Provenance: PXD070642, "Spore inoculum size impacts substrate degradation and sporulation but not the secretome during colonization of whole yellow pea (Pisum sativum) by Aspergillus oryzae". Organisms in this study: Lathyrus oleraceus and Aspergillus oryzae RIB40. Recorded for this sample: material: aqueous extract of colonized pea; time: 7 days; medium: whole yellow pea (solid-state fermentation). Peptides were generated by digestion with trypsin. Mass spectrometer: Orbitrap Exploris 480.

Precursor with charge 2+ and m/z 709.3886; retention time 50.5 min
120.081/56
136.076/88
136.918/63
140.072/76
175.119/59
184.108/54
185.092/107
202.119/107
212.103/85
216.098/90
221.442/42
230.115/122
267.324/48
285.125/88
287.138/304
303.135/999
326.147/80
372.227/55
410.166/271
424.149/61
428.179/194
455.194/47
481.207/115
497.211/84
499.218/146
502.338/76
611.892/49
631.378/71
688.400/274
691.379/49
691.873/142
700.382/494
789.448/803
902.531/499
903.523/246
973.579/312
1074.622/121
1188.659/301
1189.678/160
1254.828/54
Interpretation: QTNTAITGELTLR
Confidence: confident, 99%
Modifications: none; Mass error: +3.8 ppm; Share of listed intensity explained: 55%; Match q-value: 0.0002; Protein: DNA, SC005 (AO090005000254, Q2USX2); Location: 47-59; Protein's organism: Aspergillus oryzae
Assignments:
120.081/56 "none"
136.076/88 "none"
136.918/63 "none"
140.072/76 "none"
175.119/59 "y1"
184.108/54 "none"
185.092/107 "none"
202.119/107 "a2"
212.103/85 "b2-18"
216.098/90 "internal TN"
221.442/42 "none"
230.115/122 "b2"
267.324/48 "none"
285.125/88 "none"
287.138/304 "internal NTA"
303.135/999 "none"
326.147/80 "b3-18"
372.227/55 "y3-17"
410.166/271 "none"
424.149/61 "none"
428.179/194 "b4-17"
455.194/47 "none"
481.207/115 "none"
497.211/84 "none"
499.218/146 "b5-17"
502.338/76 "y4"
611.892/49 "none"
631.378/71 "y5"
688.400/274 "y6"
691.379/49 "none"
691.873/142 "none"
700.382/494 "precursor-18(2+)"
789.448/803 "y7"
902.531/499 "y8"
903.523/246 "none"
973.579/312 "none"
1074.622/121 "y10"
1188.659/301 "y11"
1189.678/160 "none"
1254.828/54 "none"